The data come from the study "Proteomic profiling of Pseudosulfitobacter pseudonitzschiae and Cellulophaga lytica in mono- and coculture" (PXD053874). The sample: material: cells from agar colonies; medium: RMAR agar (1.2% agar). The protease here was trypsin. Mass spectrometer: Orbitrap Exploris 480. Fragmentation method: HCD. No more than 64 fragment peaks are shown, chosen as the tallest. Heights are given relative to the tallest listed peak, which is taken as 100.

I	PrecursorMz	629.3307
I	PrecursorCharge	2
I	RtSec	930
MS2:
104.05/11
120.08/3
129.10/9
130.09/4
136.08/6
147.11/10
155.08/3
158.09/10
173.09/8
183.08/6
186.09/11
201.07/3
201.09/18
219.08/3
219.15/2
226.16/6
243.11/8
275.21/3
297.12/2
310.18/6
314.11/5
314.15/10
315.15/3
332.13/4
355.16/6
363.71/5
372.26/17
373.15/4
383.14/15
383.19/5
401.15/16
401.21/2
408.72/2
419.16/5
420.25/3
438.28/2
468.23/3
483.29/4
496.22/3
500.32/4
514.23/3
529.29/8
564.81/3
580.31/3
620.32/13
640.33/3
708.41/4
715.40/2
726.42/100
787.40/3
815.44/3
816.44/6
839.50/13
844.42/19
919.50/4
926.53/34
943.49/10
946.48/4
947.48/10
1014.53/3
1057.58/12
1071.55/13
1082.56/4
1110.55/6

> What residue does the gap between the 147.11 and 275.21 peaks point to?
It works out to 128.10, which fits lysine (K) (residue mass 128.09).

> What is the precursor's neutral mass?
First m/z − 1.00728, then × 2: 1256.647 Da.

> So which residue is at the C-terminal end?
Lysine (K).

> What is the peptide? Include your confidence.
1. EAMSLPEQPKK [near certain, 99%]

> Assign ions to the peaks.
y1 at 147.11 | y2 at 275.21 | y3 at 372.26 | y4 at 500.32 | y6 at 726.42 | y6++ at 363.71 | y7 at 839.50 | y7++ at 420.25 | y8 at 926.53 | y9 at 1057.58 | y9++ at 529.29 | y10++ at 564.81 | b2 at 201.09 | b3 at 332.13 | b4 at 419.16 | y1-H2O at 129.10 | y1-NH3 at 130.09 | y4-NH3 at 483.29 | y6-H2O at 708.41 | b2-H2O at 183.08 | b3-H2O at 314.11 | b4-H2O at 401.15 | b5-H2O at 514.23 | a2 at 173.09 | prec-H2O++ at 620.32 | internal MS-H2O at 201.07 | internal MS at 219.08 | internal PK at 226.16 | internal PEQPK at 580.31 | immonium M at 104.05